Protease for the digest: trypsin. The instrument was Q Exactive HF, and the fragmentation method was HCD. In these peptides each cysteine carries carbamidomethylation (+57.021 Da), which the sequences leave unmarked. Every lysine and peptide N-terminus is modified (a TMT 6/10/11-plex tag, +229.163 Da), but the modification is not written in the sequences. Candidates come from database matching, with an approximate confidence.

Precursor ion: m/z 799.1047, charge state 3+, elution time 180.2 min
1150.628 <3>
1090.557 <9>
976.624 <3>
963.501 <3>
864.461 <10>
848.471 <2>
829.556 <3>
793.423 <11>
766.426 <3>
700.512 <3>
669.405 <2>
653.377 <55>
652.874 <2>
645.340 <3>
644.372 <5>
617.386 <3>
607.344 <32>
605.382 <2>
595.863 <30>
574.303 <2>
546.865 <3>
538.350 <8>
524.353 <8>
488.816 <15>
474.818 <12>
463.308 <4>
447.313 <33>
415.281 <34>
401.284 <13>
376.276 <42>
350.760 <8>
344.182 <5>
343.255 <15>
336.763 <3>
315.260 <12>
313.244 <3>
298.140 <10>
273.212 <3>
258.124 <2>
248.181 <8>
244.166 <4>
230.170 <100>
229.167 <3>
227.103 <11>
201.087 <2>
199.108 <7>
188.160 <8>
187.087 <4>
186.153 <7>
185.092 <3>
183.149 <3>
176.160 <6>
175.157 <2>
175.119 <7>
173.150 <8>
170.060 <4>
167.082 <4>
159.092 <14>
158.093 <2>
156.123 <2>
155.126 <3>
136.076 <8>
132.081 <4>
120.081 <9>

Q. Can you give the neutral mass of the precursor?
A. 2394.292 Da, obtained as 3 × (m/z − 1.00728).

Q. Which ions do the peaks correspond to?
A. y_1+ +K 376.276 | y_2+ +A 447.313 | y_3+ +C 607.344 | y_4+ +W 793.423 | y_5+ +A 864.461 | y_7+ +PE 1090.557 | b_1+ +I 343.255 | b_2+ +K 700.512 | b_2++ 350.760 | b_3+ +E 829.556 | b_3++ 415.281 | b_4+ +F 976.624 | b_4++ 488.816 | b_5++ +V 538.350 | b_6++ +D 595.863 | b_7++ +D 653.377 | b_9++ +PE 766.426 | b_7-H2O++ 644.372 | a_1+ 315.260 | PE-CO internal 199.108 | EA internal 201.087 | PE internal 227.103 | AW internal 258.124 | PEA internal 298.140 | immonium F 120.081 | immonium W 159.092 | intact tag 230.170

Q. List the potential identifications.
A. IKEFVDDPEAWCAK - 99%

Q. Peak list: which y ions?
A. y1, y2, y3, y4, y5 and y7.

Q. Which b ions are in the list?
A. b1, b2, b3, b4, b5, b6, b7 and b9.